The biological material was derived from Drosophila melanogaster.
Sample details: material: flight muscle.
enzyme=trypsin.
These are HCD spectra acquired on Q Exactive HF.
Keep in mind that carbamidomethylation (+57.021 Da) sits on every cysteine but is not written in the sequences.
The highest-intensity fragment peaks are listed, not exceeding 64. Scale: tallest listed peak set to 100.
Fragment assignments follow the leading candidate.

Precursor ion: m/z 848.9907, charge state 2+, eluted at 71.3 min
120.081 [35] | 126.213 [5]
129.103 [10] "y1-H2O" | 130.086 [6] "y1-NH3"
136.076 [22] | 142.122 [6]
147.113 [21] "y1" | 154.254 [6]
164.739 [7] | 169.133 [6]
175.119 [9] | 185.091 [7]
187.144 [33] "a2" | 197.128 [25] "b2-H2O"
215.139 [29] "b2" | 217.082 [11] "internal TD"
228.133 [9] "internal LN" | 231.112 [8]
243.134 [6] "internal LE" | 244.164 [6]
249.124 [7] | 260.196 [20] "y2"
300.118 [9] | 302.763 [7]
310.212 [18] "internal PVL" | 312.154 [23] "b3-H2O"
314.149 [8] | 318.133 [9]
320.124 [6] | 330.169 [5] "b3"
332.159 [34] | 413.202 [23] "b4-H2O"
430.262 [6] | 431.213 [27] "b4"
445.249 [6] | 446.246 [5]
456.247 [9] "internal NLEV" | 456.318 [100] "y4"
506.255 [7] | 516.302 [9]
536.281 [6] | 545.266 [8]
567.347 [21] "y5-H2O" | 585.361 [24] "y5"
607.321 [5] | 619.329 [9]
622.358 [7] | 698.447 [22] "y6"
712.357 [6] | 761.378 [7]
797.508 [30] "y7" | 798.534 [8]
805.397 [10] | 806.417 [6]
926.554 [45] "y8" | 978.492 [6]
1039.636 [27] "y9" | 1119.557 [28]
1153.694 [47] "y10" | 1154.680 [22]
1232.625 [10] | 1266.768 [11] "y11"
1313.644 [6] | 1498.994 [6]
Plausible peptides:
* LTDTLNLEVIEPVLK - 99%
Modified residues: none
Monoisotopic mass: 1695.9659 Da
Error: +0.6 ppm
Explained intensity: 62%
Neutral mass: 1695.967 Da